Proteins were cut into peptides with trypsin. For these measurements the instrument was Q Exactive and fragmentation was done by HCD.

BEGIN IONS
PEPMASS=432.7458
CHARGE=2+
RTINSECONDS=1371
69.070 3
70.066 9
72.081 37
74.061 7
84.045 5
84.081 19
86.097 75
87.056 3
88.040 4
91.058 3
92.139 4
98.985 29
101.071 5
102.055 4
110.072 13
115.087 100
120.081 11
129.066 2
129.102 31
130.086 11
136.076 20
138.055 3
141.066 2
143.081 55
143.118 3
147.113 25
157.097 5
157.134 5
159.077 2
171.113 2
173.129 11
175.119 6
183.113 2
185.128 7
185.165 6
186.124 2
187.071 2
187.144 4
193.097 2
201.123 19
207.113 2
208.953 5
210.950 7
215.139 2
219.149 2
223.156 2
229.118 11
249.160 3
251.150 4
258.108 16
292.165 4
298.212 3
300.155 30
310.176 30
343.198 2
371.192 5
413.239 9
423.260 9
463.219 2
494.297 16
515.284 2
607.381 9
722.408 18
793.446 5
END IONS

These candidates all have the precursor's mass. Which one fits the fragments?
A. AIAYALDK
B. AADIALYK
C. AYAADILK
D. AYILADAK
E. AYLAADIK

The answer is B.

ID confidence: 99%
Peak labels: 84.08 (imm(K-NH3)), 86.10 (imm(L/I)), 88.04 (imm(D)), 115.09 (a2), 129.10 (y1-H2O), 130.09 (y1-NH3), 136.08 (imm(Y)), 143.08 (b2), 147.11 (y1), 157.13 (int IA-CO), 159.08 (int AD-CO), 185.13 (int IA), 187.07 (int AD), 201.12 (int DI-CO), 229.12 (int DI), 258.11 (b3), 292.17 (y2-H2O), 298.21 (int IAL), 300.16 (int ADI), 310.18 (y2), 343.20 (a4), 371.19 (b4), 413.24 (int DIAL), 423.26 (y3), 494.30 (y4), 607.38 (y5), 722.41 (y6), 793.45 (y7)